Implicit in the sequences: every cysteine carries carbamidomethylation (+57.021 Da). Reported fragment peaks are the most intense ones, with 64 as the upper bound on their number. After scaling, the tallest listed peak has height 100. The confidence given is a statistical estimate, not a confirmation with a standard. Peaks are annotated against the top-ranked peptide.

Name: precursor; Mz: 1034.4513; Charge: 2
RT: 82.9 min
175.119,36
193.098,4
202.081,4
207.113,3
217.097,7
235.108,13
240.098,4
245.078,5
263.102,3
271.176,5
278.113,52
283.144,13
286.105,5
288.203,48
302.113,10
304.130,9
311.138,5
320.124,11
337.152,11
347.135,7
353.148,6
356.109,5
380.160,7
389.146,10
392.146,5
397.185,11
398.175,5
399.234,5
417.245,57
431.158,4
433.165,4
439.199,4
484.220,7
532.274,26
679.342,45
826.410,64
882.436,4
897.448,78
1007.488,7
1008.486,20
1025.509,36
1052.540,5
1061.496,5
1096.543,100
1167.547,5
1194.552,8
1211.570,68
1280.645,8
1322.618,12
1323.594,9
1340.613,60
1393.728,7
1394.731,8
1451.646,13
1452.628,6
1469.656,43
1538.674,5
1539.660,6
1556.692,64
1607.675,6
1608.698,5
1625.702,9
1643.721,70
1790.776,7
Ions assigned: y9 1096.543; y7 897.448; y14 1643.721; y10 1211.570; y13 1556.692; y6 826.410; y11 1340.613; y3 417.245; b3 278.113; y2 288.203; y5 679.342; y12 1469.656; y1 175.119; y8 1025.509; y4 532.274; y8-17 1008.486; int. FS 235.108; y12-18 1451.646; int. YF-28 283.144; y14-18 1625.702; y11-17 1323.594; y10-17 1194.552; y8-18 1007.488; y15 1790.776; int. FS-18 217.097; y13-17 1539.660; y12-17 1452.628; y3-18 399.234; int. FDE 392.146; int. ED 245.078; y2-17 271.176; y13-18 1538.674; int. YF 311.138; int. FD 263.102; int. FS-28 207.113
Leading candidate: GGYFSSEEDAQAFFDEIR (confidence 0.99)
Chemical formula: C92H126N22O33
Calculated mass: 2066.8858 Da
Explained intensity: 84%
Bonds covered: 15 of 17
Protein: Vitamin B12-dependent ribonucleotide reductase (HYPDE_33068, N0BCM7)
Measured neutral mass: 2066.888 Da
Residues whose order the peaks leave open: G1-Y3

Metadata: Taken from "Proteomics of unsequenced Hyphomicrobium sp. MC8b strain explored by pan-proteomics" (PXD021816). Sample origin: Hyphomicrobium sp. MC8b. The sample: strain: MC8b; material: cells; medium: mineral minimal medium; time: exponential phase; genome: PRJEB40967. Enzymatic digestion was performed using trypsin. The instrument was Q Exactive HF.